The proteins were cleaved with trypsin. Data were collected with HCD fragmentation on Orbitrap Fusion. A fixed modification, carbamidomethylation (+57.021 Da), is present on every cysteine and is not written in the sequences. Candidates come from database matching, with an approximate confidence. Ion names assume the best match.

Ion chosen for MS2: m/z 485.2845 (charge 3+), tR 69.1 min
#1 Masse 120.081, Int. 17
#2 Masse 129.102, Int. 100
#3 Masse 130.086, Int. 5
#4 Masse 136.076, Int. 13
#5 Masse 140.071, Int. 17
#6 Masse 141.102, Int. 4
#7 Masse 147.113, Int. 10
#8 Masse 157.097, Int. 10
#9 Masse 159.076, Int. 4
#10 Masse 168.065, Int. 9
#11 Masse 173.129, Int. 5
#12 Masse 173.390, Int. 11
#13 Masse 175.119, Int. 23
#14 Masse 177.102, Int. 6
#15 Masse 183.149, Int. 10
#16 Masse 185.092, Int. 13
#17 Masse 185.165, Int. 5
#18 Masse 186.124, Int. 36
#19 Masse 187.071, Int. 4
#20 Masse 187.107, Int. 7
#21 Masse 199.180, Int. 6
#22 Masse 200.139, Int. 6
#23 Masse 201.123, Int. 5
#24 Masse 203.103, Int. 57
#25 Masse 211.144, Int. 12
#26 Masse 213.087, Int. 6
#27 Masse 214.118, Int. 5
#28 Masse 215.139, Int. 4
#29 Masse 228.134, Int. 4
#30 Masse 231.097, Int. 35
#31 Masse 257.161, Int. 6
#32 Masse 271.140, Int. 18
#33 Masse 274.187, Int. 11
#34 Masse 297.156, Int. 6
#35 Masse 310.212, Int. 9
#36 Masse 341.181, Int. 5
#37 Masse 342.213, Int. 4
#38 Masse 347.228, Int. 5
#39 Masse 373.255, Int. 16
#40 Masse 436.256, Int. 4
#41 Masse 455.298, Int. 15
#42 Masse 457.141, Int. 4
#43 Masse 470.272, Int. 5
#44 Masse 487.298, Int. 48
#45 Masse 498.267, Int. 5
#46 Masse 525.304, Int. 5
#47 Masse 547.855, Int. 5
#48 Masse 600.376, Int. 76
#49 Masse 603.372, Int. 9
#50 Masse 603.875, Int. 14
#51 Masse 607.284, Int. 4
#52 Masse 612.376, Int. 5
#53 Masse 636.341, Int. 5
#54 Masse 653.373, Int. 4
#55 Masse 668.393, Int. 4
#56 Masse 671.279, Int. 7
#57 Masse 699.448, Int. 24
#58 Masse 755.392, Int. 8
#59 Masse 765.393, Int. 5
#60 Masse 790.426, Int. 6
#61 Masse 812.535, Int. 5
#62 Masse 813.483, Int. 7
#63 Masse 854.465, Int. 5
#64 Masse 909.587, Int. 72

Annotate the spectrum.
y5 at 600.376 | y8 at 909.587 | a2 at 203.103 | y4 at 487.298 | GK internal at 186.124 | b2 at 231.097 | y6 at 699.448 | y1 at 175.119 | y3 at 373.255 | y8^2 at 455.298 | PL internal at 211.144 | y2 at 274.187 | PL-CO internal at 183.149 | PLV internal at 310.212 | y11-H2O^2 at 603.372 | b7 at 755.392 | y2-NH3 at 257.161 | b2-H2O at 213.087 | LN-CO internal at 200.139 | y11^2 at 612.376 | y7 at 812.535 | y10^2 at 547.855 | y4-NH3 at 470.272 | NV internal at 214.118 | b8 at 854.465 | EG-CO internal at 159.076 | EG internal at 187.071 | LN internal at 228.134

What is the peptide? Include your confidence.
TEEGKPLVLNVVR (99%)